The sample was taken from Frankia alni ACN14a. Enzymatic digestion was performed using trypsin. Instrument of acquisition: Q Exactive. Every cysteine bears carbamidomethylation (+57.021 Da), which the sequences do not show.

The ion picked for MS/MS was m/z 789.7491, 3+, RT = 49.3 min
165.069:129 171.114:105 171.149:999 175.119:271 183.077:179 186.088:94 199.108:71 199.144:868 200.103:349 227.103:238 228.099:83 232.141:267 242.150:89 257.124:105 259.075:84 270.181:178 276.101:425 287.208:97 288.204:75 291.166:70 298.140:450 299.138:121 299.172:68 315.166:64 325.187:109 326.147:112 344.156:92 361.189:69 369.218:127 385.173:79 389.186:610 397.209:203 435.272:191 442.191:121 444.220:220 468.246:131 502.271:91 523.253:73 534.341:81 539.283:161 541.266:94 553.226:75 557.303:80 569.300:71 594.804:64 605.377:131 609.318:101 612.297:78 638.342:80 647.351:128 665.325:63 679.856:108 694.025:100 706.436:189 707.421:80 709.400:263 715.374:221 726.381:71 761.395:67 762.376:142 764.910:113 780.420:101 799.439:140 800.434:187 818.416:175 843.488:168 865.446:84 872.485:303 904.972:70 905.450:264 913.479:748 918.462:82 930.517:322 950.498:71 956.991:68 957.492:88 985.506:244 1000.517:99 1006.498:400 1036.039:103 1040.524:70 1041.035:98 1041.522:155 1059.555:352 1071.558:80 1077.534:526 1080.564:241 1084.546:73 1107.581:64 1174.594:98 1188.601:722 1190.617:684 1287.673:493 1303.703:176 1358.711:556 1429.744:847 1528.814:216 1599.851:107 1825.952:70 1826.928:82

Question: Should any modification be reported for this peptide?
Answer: None.

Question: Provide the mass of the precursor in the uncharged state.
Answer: A neutral mass of 2366.225 Da follows from (m/z − 1.00728) × 3.

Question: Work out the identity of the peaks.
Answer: 175.119 (y1 +R); 288.204 (y2 +L); 435.272 (y3 +F); 534.341 (y4 +V); 605.377 (y5 +A); 843.488 (y7 +HT); 930.517 (y8 +S); 1059.555 (y9 +E); 1188.601 (y10 +E); 594.804 (y10^2+); 1287.673 (y11 +V); 1358.711 (y12 +A); 679.856 (y12^2+); 1429.744 (y13 +A); 715.374 (y13^2+); 1528.814 (y14 +V); 764.910 (y14^2+); 1599.851 (y15 +A); 800.434 (y15^2+); 1825.952 (y17 +PE); 913.479 (y17^2+); 956.991 (y18^2+ +S); 985.506 (y19^2+ +G); 199.144 (b2 +VV); 270.181 (b3 +A); 1080.564 (b12); 1040.524 (b21^2+); 904.972 (y17-NH3^2+); 171.149 (a2); 171.114 (internal VA); 186.088 (internal QG); 199.108 (internal PE-CO); 200.103 (internal AQ); 227.103 (internal PE); 242.150 (internal AVA); 257.124 (internal AQG); 298.140 (internal PEA); 299.172 (internal VAQ); 326.147 (internal SHT); 344.156 (internal AQGS); 385.173 (internal SPEA); 397.209 (internal PEAV); 468.246 (internal PEAVA); 539.283 (internal PEAVAA); 957.492 (y18^2+ isotope); 1041.035 (b21^2+ isotope)

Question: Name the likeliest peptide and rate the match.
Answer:
1) VVAQGSPEAVAAVEESHTAVFLR (confidence 0.99)